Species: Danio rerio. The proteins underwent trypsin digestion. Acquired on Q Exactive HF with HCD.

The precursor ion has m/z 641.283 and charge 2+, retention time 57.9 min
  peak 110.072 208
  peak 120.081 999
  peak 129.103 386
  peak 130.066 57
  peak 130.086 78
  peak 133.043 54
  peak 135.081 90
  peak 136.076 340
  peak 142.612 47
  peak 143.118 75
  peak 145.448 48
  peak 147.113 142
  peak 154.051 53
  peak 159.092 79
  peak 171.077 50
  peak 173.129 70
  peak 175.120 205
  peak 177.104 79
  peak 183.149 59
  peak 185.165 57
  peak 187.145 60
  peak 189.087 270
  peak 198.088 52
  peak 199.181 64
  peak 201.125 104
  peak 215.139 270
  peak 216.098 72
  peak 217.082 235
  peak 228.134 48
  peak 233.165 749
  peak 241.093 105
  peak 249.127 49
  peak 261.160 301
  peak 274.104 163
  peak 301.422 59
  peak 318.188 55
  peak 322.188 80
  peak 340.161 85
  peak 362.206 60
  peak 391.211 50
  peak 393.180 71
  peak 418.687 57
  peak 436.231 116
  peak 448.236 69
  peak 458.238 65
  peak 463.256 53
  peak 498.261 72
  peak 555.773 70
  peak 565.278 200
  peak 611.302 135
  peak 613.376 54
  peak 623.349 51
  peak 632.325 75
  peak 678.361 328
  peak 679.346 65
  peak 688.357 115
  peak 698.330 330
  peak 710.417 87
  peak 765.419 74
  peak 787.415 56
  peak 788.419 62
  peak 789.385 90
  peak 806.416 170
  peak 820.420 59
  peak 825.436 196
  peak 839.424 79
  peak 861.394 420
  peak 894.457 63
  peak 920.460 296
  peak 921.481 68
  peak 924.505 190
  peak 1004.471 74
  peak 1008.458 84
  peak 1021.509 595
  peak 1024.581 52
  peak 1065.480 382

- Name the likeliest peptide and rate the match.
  {"SEGFYSYLC(cam)R": "confident, 99%"}

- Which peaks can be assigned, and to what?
  y1 +R at 175.120, y3 +LC(cam) at 448.236, y4 +Y at 611.302, y5 +S at 698.330, y6 +Y at 861.394, y7 +F at 1008.458, y8 +G at 1065.480, b2 +SE at 217.082, b3 +G at 274.104, a2 at 189.087, imm(F) at 120.081, imm(C(cam)) at 133.043, imm(Y) at 136.076

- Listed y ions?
  y1, y3, y4, y5, y6, y7 and y8.